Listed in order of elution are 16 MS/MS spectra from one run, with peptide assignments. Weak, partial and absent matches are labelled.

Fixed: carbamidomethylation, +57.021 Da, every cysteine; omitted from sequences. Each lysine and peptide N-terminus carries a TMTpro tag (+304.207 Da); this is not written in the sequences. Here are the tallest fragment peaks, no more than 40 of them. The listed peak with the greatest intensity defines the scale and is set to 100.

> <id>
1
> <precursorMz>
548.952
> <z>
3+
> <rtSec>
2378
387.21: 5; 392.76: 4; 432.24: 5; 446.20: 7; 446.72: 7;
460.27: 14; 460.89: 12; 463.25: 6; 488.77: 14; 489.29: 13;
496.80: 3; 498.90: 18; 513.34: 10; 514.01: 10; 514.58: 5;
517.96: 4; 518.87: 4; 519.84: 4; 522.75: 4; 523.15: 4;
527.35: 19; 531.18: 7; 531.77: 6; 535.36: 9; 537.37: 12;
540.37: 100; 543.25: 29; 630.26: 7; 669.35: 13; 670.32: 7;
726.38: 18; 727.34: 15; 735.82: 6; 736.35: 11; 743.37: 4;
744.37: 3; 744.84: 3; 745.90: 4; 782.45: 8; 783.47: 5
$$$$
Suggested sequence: VYGTGHGPGQPDR, probability 0.99
Share of listed intensity explained: 35%
Fragment assignments: 387.21 is y3, 432.24 is y8^2+, 460.27 is b6^2+, 460.89 is y9^2+, 488.77 is b7^2+, 537.37 is b8^2+, 543.25 is parent-H2O^3+, 669.35 is y6, 670.32 is y6 isotope, 726.38 is y7, 736.35 is b12^2+, 782.45 is b5, 783.47 is b5 isotope

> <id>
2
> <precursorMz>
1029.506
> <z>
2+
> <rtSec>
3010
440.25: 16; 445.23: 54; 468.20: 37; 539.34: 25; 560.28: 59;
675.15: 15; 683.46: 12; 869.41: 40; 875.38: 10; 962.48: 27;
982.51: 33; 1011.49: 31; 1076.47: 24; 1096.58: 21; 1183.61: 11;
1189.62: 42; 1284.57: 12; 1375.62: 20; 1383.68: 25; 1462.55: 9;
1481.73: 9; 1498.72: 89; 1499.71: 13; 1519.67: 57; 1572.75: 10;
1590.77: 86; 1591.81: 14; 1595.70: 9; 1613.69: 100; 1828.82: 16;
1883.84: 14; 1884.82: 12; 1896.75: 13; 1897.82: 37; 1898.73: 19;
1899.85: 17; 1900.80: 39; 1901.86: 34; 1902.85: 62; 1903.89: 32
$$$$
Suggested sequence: YAGSGEINSTVDDQAAR, probability 0.99
Share of listed intensity explained: 75%
Fragment assignments: 440.25 is a1, 445.23 is y4, 468.20 is b1, 539.34 is b2, 560.28 is y5, 675.15 is y6, 683.46 is b4, 869.41 is b6, 875.38 is y8, 962.48 is y9, 982.51 is b7, 1076.47 is y10, 1096.58 is b8, 1183.61 is b9, 1189.62 is y11, 1284.57 is b10, 1375.62 is y13, 1383.68 is b11, 1462.55 is y14, 1481.73 is b12-NH3, 1498.72 is b12, 1499.71 is b12 isotope, 1519.67 is y15, 1572.75 is y16-H2O, 1590.77 is y16, 1591.81 is y16 isotope, 1595.70 is b13-H2O, 1613.69 is b13, 1883.84 is b16, 1884.82 is b16 isotope

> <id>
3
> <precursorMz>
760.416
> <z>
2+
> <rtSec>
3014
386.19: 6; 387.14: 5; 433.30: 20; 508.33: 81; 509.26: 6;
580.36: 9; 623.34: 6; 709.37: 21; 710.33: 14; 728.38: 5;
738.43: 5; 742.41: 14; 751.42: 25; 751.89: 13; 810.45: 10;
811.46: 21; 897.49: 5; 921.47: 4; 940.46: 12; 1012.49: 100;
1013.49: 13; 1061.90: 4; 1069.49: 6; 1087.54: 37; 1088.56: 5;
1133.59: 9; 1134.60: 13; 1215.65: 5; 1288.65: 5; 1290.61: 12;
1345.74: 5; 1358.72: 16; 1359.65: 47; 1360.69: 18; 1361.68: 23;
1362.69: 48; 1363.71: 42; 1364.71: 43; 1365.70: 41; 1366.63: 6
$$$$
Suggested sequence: QFETSDGK, probability 0.99
Share of listed intensity explained: 48%
Fragment assignments: 433.30 is b1, 508.33 is y2, 509.26 is y2 isotope, 580.36 is b2, 623.34 is y3, 709.37 is b3, 751.42 is parent-H2O^2+, 810.45 is b4, 811.46 is y5, 897.49 is b5, 940.46 is y6, 1012.49 is b6, 1013.49 is b6 isotope, 1069.49 is b7, 1087.54 is y7, 1088.56 is y7 isotope

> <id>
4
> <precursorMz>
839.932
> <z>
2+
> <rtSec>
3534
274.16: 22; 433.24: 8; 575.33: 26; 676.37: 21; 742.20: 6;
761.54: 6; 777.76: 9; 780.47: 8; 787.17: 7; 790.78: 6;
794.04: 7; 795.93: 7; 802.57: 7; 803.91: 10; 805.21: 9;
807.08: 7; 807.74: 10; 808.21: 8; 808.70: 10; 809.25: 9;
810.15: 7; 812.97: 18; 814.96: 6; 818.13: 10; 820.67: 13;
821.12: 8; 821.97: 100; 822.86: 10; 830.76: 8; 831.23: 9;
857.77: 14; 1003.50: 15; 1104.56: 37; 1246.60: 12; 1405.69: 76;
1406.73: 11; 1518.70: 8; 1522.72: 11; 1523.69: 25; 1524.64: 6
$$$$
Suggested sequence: QAGDELADSVDVR, probability 0.99
Share of listed intensity explained: 40%
Fragment assignments: 274.16 is y2, 433.24 is b1, 575.33 is y5, 676.37 is b4, 761.54 is y7, 831.23 is parent-H2O^2+, 1003.50 is y9, 1104.56 is b8, 1246.60 is y12, 1405.69 is b11, 1406.73 is b11 isotope

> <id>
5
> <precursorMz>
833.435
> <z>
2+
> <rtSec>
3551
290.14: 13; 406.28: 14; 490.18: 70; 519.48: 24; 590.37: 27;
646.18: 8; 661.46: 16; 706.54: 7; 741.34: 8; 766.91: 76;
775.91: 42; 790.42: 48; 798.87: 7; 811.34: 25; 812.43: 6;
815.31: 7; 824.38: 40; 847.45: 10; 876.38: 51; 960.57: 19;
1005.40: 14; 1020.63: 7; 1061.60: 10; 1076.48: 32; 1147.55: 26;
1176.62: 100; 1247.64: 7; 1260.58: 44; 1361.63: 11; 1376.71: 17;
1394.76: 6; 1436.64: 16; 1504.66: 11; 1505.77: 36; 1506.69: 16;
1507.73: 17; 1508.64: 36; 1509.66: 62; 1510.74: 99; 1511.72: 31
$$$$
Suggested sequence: TLLSEGDVGEEGR, probability 0.90
Share of listed intensity explained: 30%
Fragment assignments: 406.28 is b1, 490.18 is y4, 519.48 is b2, 646.18 is y6, 824.38 is parent-H2O^2+, 1020.63 is b7, 1147.55 is y11, 1176.62 is b9, 1260.58 is y12

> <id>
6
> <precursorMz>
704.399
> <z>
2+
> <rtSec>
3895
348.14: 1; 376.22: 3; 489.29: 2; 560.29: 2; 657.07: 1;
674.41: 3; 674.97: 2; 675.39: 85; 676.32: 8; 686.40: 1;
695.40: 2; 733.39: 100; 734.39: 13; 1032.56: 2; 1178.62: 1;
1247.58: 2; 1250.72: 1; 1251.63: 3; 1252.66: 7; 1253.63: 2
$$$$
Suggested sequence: ALADPGYLAGR, probability 0.90
Share of listed intensity explained: 88%
Fragment assignments: 376.22 is b1, 489.29 is b2, 675.39 is b4, 676.32 is b4 isotope, 733.39 is y7, 734.39 is y7 isotope, 1032.56 is y10

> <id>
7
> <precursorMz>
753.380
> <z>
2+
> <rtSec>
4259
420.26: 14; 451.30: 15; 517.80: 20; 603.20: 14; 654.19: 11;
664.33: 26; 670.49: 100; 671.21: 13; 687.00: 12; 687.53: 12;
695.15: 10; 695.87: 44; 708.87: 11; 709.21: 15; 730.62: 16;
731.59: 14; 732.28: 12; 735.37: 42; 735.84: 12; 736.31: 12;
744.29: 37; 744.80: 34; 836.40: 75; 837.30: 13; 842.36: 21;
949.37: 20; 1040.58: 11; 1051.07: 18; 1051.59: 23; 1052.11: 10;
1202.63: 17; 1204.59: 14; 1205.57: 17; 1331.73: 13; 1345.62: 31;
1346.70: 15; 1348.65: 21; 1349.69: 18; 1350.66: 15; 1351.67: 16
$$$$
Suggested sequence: DEDGDLPWVR, probability 0.95
Share of listed intensity explained: 39%
Fragment assignments: 420.26 is b1, 664.33 is b3, 670.49 is y5, 744.29 is parent-H2O^2+, 836.40 is b5, 837.30 is b5 isotope, 842.36 is y7, 949.37 is b6, 1204.59 is a8, 1331.73 is b9

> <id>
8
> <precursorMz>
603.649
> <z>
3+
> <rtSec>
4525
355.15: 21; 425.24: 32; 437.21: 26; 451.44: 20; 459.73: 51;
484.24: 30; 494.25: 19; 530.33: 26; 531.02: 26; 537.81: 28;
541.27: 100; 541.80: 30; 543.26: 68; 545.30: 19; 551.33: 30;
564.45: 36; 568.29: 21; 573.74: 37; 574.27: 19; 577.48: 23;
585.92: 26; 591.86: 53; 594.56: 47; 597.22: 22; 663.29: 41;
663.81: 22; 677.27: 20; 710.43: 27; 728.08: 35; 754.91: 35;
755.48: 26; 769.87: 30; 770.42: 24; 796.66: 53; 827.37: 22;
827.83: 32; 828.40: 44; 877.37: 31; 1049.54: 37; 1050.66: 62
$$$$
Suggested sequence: TVGDATSYILEHQA, probability 0.90
Share of listed intensity explained: 32%
Fragment assignments: 355.15 is y3, 437.21 is y7^2+, 459.73 is b7-H2O^2+, 484.24 is y4, 541.27 is b8-H2O^2+, 597.22 is y5, 663.29 is b10^2+, 677.27 is b4, 710.43 is y6, 728.08 is b11^2+, 796.66 is b12^2+

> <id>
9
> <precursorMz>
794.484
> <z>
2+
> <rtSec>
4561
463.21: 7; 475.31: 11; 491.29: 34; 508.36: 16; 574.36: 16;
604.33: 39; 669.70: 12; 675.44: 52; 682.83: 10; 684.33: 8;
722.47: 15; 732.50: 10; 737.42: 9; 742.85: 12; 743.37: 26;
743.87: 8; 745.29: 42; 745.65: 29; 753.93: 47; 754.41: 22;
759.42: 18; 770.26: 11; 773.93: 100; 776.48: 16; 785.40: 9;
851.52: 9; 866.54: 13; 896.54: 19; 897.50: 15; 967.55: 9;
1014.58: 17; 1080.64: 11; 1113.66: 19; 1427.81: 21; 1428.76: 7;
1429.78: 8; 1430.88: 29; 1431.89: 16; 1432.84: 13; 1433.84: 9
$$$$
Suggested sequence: GIVYETIGK, probability 0.50 or GIVYETLGK, probability 0.50
These differ only by I and L, which have the same mass.
Fragment assignments for the first candidate: 475.31 is b2, 491.29 is y2-NH3, 508.36 is y2, 574.36 is b3, 722.47 is y4, 737.42 is b4, 785.40 is parent-H2O^2+, 851.52 is y5, 866.54 is b5, 967.55 is b6, 1014.58 is y6, 1080.64 is b7, 1113.66 is y7

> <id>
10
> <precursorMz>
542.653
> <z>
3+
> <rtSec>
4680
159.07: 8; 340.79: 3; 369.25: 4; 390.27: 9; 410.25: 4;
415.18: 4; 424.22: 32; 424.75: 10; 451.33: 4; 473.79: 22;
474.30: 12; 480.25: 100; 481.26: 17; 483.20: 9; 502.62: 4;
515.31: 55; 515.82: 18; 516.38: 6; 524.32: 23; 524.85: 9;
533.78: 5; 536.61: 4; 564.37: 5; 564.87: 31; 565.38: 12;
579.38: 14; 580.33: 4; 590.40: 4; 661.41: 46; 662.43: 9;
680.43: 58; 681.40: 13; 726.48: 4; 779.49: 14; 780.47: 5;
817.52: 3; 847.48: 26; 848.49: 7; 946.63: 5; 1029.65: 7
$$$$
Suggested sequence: ALTAWVTVPAHR, probability 0.99
Share of listed intensity explained: 83%
Fragment assignments: 159.07 is imm W, 340.79 is y6^2+, 390.27 is y7^2+, 424.22 is b5^2+, 473.79 is b6^2+, 480.25 is y4, 481.26 is y4 isotope, 483.20 is y8^2+, 515.31 is b7-H2O^2+, 524.32 is b7^2+, 564.87 is b8-H2O^2+, 579.38 is y5, 580.33 is y5 isotope, 590.40 is b3, 661.41 is b4, 662.43 is b4 isotope, 680.43 is y6, 681.40 is y6 isotope, 726.48 is b11^2+, 779.49 is y7, 780.47 is y7 isotope, 847.48 is b5, 848.49 is b5 isotope, 946.63 is b6, 1029.65 is b7-H2O

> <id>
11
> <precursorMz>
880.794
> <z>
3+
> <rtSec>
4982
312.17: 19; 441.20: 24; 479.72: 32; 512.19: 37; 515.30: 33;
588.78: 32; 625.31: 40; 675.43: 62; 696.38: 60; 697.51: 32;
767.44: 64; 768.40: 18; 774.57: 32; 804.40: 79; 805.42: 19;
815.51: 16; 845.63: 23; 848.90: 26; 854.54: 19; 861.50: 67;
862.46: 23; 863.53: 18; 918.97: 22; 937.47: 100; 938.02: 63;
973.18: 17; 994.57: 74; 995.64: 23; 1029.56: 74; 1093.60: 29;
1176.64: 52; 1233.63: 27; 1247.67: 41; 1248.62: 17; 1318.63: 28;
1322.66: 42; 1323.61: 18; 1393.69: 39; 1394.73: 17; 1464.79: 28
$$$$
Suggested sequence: EAGIEGPAFAANDVNLAALAEHR, probability 0.99
Share of listed intensity explained: 81%
Fragment assignments: 312.17 is y2, 441.20 is y3, 512.19 is y4, 515.30 is b8^2+, 625.31 is y5, 675.43 is b4, 696.38 is y6, 767.44 is y7, 768.40 is y7 isotope, 774.57 is b13^2+, 804.40 is b5, 805.42 is b5 isotope, 861.50 is b6, 918.97 is y18^2+, 937.47 is b16^2+, 973.18 is b17^2+, 994.57 is y9, 995.64 is y9 isotope, 1029.56 is b8, 1093.60 is y10, 1176.64 is b9, 1233.63 is b22^2+, 1247.67 is b10, 1248.62 is b10 isotope, 1318.63 is b11, 1322.66 is y12, 1323.61 is y12 isotope, 1393.69 is y13, 1394.73 is y13 isotope, 1464.79 is y14

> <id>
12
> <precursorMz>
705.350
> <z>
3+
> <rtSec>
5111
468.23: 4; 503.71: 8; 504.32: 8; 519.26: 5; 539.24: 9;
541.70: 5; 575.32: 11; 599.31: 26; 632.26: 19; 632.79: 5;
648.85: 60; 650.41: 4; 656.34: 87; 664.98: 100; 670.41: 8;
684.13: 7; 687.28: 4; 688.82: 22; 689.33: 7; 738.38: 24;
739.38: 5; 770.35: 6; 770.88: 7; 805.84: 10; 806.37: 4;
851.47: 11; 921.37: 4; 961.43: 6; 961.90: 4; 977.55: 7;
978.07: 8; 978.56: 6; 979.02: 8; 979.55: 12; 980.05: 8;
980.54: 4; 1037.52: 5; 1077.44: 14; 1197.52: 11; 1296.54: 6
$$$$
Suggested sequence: DDLEDGGAWLYAETVR, probability 0.90
Share of listed intensity explained: 27%
Fragment assignments: 504.32 is y4, 519.26 is y8^2+, 539.24 is b8^2+, 575.32 is y5, 632.26 is b9^2+, 688.82 is b10^2+, 738.38 is y6, 739.38 is y6 isotope, 770.35 is b11^2+, 805.84 is b12^2+, 851.47 is y7, 961.43 is b15-H2O^2+, 1037.52 is y8, 1077.44 is b8

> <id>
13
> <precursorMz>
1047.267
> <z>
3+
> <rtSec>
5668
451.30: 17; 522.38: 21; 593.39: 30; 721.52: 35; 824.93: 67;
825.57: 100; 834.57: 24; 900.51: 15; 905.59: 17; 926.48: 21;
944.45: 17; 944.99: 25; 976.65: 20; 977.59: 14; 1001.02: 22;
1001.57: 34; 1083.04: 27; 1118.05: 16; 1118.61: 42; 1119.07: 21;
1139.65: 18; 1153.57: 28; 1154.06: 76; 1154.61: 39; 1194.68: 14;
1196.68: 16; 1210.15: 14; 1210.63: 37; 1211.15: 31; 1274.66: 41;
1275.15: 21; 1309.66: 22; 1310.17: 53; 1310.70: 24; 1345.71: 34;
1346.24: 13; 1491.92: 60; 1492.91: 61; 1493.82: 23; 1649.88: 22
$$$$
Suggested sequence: VAPKEDGDLDPAALYAAIQAAK, probability 0.90
Share of listed intensity explained: 60%
Fragment assignments: 451.30 is y1, 522.38 is y2, 593.39 is y3, 721.52 is y4, 824.93 is b10^2+, 834.57 is y5, 905.59 is y6, 944.99 is b13^2+, 976.65 is y7, 977.59 is y7 isotope, 1001.02 is b14^2+, 1083.04 is b15^2+, 1118.61 is b16^2+, 1139.65 is y8, 1154.06 is b17^2+, 1210.63 is b18^2+, 1274.66 is b19^2+, 1310.17 is b20^2+, 1345.71 is b21^2+, 1491.92 is y12, 1492.91 is y12 isotope

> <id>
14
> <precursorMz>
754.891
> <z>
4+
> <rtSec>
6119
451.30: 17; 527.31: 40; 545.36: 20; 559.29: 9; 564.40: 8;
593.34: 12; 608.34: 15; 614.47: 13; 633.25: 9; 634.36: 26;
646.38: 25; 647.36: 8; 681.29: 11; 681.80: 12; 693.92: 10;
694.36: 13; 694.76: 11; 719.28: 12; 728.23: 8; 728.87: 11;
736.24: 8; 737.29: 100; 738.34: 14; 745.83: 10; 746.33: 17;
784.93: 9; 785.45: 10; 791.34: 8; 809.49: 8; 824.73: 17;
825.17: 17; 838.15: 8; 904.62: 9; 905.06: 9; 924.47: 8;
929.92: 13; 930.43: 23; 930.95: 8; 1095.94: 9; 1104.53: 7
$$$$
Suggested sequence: AFPGEIGDLHFPSSVFDSYTGSLLR, probability 0.90
Share of listed intensity explained: 24%
Fragment assignments: 527.31 is y5-H2O, 545.36 is y5, 646.38 is y6, 647.36 is y6 isotope, 681.29 is y18^3+, 809.49 is y7, 930.43 is b15^2+, 1104.53 is b18^2+

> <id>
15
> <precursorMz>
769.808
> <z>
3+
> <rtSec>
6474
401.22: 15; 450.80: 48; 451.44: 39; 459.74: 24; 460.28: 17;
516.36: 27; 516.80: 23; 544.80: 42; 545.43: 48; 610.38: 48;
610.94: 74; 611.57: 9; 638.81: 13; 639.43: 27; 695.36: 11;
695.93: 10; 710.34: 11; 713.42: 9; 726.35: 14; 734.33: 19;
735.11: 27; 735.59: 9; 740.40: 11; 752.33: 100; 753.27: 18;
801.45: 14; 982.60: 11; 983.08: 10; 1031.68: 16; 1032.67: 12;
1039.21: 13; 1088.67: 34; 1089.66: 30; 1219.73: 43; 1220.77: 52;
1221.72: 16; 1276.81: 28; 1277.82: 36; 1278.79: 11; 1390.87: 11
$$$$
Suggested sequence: ALTAGTVLGPPQIALLAAIGR, probability 0.60
Fragment assignments: 516.36 is b8^2+, 610.38 is y12^2+, 638.81 is y13^2+, 695.93 is y14^2+, 713.42 is y7, 801.45 is b6-H2O, 1031.68 is b8, 1032.67 is b8 isotope, 1088.67 is b9, 1219.73 is y12, 1276.81 is y13

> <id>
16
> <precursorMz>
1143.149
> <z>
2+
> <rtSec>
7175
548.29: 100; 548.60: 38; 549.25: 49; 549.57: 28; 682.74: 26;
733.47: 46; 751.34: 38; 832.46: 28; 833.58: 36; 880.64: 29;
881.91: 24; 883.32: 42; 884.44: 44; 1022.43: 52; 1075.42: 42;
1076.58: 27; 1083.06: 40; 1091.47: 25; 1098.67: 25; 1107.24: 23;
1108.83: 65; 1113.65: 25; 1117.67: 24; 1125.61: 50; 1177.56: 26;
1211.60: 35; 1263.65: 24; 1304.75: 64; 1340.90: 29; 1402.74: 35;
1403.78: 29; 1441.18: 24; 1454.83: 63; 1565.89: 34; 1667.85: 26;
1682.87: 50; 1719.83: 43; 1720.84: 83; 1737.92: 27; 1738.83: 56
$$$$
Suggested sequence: TVVEVGGEIDVYTAPK, probability 0.90
Share of listed intensity explained: 30%
Fragment assignments: 548.29 is y2, 733.47 is b4, 832.46 is b5, 881.91 is y14-H2O^2+, 883.32 is y5, 1075.42 is b8, 1076.58 is b8 isotope, 1402.74 is b11, 1403.78 is b11 isotope, 1565.89 is b12, 1719.83 is b14-H2O, 1737.92 is b14

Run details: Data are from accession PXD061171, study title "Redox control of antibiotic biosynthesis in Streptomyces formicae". The origin of the sample is Streptomyces formicae. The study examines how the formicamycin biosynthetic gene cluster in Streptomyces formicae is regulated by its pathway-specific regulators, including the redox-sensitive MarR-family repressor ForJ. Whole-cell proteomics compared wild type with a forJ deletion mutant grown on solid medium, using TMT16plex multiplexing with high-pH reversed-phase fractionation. Conditions of this sample: material: whole-cell biomass; medium: SFM agar; time: 5 days growth. Digestion: trypsin. Fragmentation: CID; instrument: Orbitrap Eclipse. Expect fragment mass errors of up to 0.5 m/z.